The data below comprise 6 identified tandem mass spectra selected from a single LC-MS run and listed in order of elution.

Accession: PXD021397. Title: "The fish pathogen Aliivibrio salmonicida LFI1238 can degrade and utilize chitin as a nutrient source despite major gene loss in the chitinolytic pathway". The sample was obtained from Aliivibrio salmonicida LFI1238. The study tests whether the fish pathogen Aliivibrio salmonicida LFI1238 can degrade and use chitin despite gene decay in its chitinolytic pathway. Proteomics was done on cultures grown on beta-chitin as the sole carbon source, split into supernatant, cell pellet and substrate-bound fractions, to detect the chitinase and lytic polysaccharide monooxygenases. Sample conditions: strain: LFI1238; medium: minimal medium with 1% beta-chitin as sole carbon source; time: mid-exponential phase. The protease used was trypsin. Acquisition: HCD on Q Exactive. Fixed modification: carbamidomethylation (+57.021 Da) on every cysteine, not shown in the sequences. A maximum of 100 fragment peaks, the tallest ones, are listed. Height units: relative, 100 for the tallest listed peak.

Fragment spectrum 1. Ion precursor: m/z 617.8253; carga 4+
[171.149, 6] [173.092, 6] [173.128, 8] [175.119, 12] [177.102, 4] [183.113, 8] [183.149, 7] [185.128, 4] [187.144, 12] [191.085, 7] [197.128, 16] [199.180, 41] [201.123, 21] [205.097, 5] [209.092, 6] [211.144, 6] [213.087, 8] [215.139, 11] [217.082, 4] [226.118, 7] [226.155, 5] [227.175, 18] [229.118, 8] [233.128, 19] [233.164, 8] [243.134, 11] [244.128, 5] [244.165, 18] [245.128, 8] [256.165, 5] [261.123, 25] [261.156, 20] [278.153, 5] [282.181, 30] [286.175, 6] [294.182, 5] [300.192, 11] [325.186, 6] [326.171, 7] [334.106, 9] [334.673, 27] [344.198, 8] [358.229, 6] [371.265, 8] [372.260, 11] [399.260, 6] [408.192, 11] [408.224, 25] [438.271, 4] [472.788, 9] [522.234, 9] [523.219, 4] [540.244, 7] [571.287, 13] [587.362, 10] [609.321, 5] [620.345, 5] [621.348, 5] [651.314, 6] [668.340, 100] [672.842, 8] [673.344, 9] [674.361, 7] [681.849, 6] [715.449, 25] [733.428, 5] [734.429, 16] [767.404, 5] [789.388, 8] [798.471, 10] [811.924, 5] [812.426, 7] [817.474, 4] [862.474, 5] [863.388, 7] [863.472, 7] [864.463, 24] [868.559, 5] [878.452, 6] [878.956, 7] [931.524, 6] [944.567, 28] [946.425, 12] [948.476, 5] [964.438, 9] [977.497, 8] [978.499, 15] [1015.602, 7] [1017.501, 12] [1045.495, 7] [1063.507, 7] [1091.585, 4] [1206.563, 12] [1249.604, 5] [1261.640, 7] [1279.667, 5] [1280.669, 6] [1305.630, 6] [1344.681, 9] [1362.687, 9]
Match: ISVVGIYRDEETLEPVPYFNK [0.99]
Matched intensity: 38%
Bonds covered: 11 of 20
Neutral mass: 2467.272 Da
Labelled peaks:
668.340  y5
282.181  b3-H2O
334.673  y5++
408.224  y3
864.463  y7
201.123  b2
261.156  y2
571.287  y4
300.192  b3
408.192  int PYF
673.344  b12-H2O++ isotope
1362.687  b12
522.234  int PYFN
1344.681  b12-H2O
183.113  b2-H2O
173.128  a2
371.265  a4
672.842  b12-H2O++
326.171  int EPV
1261.640  b11
651.314  y5-NH3
399.260  b4
681.849  b12++
286.175  int SVV
244.128  y2-NH3
294.182  int PVP
767.404  y6
438.271  b5-H2O
Apparently also in the isolation window: AALDELTQIMK, 2+, precursor 616.83. Ions: b3 256.165, y2 278.153, y5 620.345, y6 733.428, y7 862.474, y8 977.497

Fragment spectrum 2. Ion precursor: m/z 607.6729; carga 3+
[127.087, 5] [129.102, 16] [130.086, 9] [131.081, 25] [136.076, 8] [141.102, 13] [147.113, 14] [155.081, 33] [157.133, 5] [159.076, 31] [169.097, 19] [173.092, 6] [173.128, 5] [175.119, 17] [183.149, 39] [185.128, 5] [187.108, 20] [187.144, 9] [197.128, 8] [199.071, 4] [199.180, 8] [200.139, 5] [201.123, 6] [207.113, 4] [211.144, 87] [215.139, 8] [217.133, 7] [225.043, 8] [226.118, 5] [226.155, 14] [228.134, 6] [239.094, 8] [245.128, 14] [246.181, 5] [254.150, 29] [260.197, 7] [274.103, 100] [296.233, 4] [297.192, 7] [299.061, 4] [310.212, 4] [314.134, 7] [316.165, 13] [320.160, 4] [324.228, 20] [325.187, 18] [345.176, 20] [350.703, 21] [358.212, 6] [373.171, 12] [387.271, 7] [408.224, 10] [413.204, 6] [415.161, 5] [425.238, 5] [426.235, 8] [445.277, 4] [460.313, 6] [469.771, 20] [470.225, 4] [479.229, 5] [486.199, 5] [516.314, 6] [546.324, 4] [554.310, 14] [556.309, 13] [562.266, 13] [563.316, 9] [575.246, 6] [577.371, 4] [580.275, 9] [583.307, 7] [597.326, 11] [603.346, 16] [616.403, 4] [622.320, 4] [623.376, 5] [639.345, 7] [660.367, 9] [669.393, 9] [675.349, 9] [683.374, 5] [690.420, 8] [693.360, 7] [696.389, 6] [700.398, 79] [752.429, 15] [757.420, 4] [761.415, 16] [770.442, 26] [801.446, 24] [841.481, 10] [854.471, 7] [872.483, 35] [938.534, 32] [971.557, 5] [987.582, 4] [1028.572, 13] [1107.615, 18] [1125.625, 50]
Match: SADVPLIPGVATPSEVIR [0.99]
Matched intensity: 47%
Bonds covered: 15 of 17
Neutral mass: 1819.997 Da
Labelled peaks:
274.103  b3
700.398  y6
1125.625  y11
872.483  y8
159.076  b2
254.150  int PGV
131.081  a2
801.446  y7
350.703  y6++
345.176  a4
324.228  int PLI
325.187  int PGVA
1107.615  y11-H2O
175.119  y1
603.346  y5
554.310  y11-H2O++
1028.572  y10
373.171  b4
563.316  y11++
426.235  int PGVAT
314.134  int PSE
854.471  y8-H2O
387.271  y3
583.307  b6
228.134  int GVA
516.314  y4
413.204  int PSEV
696.389  b7
971.557  y9
683.374  y6-NH3
425.238  int DVPL
470.225  b5
577.371  int PLIPGV
310.212  int VPL

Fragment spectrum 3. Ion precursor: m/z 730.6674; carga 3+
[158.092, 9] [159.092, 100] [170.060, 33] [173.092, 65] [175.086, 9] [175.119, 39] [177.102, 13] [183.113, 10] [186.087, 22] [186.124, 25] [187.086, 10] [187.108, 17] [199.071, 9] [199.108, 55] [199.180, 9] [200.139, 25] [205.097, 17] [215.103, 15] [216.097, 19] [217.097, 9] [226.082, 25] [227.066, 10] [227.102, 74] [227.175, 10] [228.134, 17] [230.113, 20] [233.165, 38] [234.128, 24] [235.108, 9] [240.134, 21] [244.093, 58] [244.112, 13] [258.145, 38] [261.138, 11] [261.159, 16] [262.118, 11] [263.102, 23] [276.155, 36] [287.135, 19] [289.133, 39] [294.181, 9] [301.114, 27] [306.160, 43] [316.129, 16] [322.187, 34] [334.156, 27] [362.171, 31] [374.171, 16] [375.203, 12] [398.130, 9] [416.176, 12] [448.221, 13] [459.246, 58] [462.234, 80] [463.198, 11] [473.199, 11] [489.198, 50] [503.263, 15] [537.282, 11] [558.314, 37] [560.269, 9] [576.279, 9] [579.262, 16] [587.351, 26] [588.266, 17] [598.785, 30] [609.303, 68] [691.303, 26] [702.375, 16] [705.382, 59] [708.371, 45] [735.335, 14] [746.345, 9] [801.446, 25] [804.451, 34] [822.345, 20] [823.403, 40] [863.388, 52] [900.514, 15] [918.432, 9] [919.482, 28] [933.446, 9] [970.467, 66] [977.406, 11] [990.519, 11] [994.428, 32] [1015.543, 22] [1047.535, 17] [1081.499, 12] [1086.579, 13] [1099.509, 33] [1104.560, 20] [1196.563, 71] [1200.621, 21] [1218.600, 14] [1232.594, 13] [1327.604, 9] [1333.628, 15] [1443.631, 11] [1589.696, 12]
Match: TANEGKFDMPEFDVFWEK [0.99]
Matched intensity: 40%
Bonds covered: 14 of 17
Neutral mass: 2188.980 Da
Labelled peaks:
159.092  imm W
462.234  y3
1196.563  y9
609.303  y4
970.467  y7
173.092  b2
863.388  b8
489.198  int PEFD
708.371  y5
823.403  y6
258.145  y2-H2O
276.155  y2
1099.509  y8
994.428  b9
362.171  int FDV
598.785  y9++
301.114  int NEG
287.135  b3
588.266  int PEFDV
374.171  int PEF
735.335  int PEFDVF
448.221  int GKFD
1589.696  y12
1081.499  y8-H2O
416.176  b4
977.406  b9-NH3
463.198  int FWE
473.199  b5
1327.604  y10
Apparently also in the isolation window: WFNEEKGFGFITQDNGGADVFVHFR, 4+, precursor 730.10. Ions: y1 175.119, y2 322.187, b2 334.156, y3 459.246, y4 558.314, y5 705.382, y6 804.451, y7 919.482, y8 990.519, y9 1047.535, y10 1104.560, y11 1218.600, y12 1333.628

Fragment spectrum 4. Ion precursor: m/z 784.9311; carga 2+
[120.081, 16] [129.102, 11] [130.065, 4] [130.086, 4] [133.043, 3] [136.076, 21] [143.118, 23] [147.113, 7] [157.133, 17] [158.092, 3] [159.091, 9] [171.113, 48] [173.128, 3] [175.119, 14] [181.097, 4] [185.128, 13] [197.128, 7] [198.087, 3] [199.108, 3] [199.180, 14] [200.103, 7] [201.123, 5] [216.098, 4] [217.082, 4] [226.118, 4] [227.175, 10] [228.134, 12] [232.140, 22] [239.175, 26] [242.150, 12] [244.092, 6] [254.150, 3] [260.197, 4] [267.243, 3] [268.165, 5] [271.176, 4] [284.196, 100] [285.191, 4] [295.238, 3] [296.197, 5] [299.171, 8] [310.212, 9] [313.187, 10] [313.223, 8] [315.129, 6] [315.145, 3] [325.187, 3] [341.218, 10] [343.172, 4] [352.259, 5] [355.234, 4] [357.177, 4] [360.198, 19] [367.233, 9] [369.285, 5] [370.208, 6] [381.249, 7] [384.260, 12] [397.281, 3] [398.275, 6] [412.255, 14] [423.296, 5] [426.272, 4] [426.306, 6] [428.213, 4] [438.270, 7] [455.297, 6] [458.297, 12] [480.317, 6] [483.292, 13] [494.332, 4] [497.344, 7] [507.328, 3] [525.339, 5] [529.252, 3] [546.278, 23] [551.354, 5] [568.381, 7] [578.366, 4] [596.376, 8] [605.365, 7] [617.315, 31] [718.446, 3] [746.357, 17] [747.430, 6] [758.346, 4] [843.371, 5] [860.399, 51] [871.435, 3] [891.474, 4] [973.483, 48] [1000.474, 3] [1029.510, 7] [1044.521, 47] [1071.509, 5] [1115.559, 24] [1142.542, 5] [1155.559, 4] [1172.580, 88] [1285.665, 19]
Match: GLLLGAALNEAWQGR [0.99]
Matched intensity: 69%
Bonds covered: 13 of 14
Neutral mass: 1567.848 Da
Labelled peaks:
284.196  b3
1172.580  y11
860.399  y7
171.113  b2
973.483  y8
1044.521  y9
617.315  y5
1115.559  y10
546.278  y4
143.118  a2
232.140  y2
1285.665  y12
360.198  y3
157.133  int AL-CO
746.357  y6
199.180  int LL-CO
175.119  y1
185.128  int AL
242.150  int LGA
228.134  int LN
313.187  int LGAA
227.175  int LL
159.091  imm W
596.376  b7
299.171  int ALN
200.103  int GAA
497.344  a6
568.381  a7
315.129  int NEA
244.092  int NE
370.208  int AALN
369.285  a4
843.371  y7-NH3
525.339  b6
343.172  y3-NH3
355.234  int LLGA
578.366  b7-H2O
1155.559  y11-NH3
357.177  int LNE
216.098  int NE-CO
428.213  int ALNE
507.328  b6-H2O
397.281  b4
529.252  y4-NH3
315.145  int WQ
158.092  y1-NH3

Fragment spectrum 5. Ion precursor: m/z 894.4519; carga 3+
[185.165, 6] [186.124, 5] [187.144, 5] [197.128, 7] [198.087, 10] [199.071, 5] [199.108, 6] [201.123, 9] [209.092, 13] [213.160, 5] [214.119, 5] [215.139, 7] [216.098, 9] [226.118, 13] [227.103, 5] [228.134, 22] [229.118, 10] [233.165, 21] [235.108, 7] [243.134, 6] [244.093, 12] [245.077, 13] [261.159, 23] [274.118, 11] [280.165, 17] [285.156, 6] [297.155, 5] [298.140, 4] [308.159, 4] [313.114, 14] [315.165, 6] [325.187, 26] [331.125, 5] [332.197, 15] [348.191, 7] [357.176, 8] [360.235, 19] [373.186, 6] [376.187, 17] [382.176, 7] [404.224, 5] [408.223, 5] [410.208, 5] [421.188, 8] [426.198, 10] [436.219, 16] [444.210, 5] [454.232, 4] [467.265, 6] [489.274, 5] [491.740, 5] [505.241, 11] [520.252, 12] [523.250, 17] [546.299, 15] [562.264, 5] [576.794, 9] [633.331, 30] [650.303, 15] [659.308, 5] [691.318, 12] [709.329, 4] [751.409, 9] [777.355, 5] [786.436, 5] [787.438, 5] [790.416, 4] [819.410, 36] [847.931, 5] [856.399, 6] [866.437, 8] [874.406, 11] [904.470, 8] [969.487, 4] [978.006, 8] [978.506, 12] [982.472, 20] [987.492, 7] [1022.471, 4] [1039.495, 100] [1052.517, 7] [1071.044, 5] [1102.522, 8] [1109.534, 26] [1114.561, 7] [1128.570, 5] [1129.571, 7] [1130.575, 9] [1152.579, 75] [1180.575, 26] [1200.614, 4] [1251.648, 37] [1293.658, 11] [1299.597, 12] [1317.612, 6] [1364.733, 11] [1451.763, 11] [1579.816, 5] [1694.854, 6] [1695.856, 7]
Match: EPVQSWFLDQSLVLGYWSGEGKR [0.99]
Matched intensity: 72%
Bonds covered: 18 of 22
Neutral mass: 2680.334 Da
Labelled peaks:
1039.495  y9
1152.579  y10
1251.648  y11
819.410  y7
633.331  y6
325.187  int PVQ
261.159  int FL
228.134  int VQ
233.165  int FL-CO
982.472  y8
360.235  y3
523.250  b5-H2O
376.187  int FLD
436.219  b4-H2O
546.299  y5
313.114  int DQS-H2O
209.092  b2-H2O
978.506  y17++ isotope
244.093  int DQ
1299.597  b11-H2O
520.252  y9++
1451.763  y13
874.406  b7
274.118  int SW
1364.733  y12
198.087  int QS-H2O
229.118  int LD
201.123  int SL
216.098  int QS
576.794  y10++
904.470  y16++
978.006  y17++
1102.522  b9
357.176  int LDQ
421.188  int SWF
1114.561  y19++
987.492  b8
197.128  int PV
1695.856  y15 isotope
199.108  a2
185.165  int LV-CO
856.399  b7-H2O
1694.854  y15
315.165  int VQS
1317.612  b11
489.274  y4
227.103  b2
331.125  int DQS
213.160  int LV
297.155  int VQS-H2O
1071.044  y18++
410.208  y7++
444.210  int LDQS
847.931  y15++
491.740  y8++
186.124  int GK
1579.816  y14
562.264  int WFLD
969.487  b8-H2O
454.232  b4
790.416  y14++
308.159  b3-H2O
709.329  b6-H2O
1022.471  y9-NH3

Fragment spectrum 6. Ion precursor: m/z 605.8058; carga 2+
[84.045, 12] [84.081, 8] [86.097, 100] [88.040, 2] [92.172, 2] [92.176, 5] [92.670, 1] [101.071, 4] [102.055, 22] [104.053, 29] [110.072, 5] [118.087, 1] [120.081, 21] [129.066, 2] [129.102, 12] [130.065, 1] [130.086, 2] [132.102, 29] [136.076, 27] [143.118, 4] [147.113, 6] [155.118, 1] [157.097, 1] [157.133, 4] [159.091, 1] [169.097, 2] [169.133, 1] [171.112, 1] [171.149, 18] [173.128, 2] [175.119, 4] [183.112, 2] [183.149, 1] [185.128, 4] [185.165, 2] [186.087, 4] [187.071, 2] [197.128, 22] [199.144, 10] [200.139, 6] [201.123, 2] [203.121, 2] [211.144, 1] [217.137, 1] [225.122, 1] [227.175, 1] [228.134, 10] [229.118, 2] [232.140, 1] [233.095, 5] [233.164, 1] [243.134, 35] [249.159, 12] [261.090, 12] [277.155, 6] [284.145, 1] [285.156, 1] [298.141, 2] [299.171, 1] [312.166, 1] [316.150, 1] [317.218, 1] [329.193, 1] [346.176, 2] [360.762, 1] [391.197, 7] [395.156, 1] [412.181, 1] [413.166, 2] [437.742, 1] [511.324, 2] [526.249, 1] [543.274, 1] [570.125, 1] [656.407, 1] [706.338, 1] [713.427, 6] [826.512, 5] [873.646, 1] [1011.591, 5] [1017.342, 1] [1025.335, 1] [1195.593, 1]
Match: YINLDSLMEI [0.90]
Matched intensity: 61%
Bonds covered: 4 of 9
Neutral mass: 1209.597 Da
Labelled peaks:
86.097  imm L/I
243.134  y2-H2O
104.053  imm M
132.102  y1
136.076  imm Y
102.055  imm E
84.045  imm E-H2O
249.159  a2
261.090  int ME
228.134  int IN
391.197  b3
277.155  b2
200.139  int IN-CO
233.095  int ME-CO
173.128  int SL-CO
201.123  int SL
88.040  imm D
229.118  int LD
183.112  int SL-H2O
298.141  int LDS-H2O
316.150  int LDS
706.338  b6